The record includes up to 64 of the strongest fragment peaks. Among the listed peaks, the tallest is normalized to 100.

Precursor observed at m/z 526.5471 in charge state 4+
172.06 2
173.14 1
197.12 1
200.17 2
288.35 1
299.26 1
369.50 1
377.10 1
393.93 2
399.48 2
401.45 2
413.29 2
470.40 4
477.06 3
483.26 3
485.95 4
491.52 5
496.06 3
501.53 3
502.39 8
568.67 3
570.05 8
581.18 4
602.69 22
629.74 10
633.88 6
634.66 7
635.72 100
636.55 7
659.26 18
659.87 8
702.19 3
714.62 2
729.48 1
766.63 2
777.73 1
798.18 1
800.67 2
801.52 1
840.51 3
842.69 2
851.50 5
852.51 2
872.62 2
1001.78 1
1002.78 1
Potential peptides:
1) (+57.02)-AAVGRPLDKHEGALETLLR (confidence 65%)
2) AAVGRPLD(+57.02)KHEGALETLLR (confidence 15%)
3) other (confidence 20%)
Observed mass: 2102.159 Da
Ions assigned (first sequence): 483.26 is b9²⁺, 501.53 is y9²⁺, 502.39 is y4, 570.05 is y10²⁺, 602.69 is y16³⁺, 629.74 is y17-H2O³⁺ or y17-NH3³⁺, 633.88 is y11²⁺, 635.72 is y17³⁺, 659.26 is y18³⁺

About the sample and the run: The sample was taken from Homo sapiens. Conditions of this sample: strain: MDA-MB-231; material: cells; extract: avidin pulldown of biotinylated proteins. The protease used was trypsin. Instrument | LTQ Orbitrap Velos. MS2 resolution: low (0.5 m/z tolerance).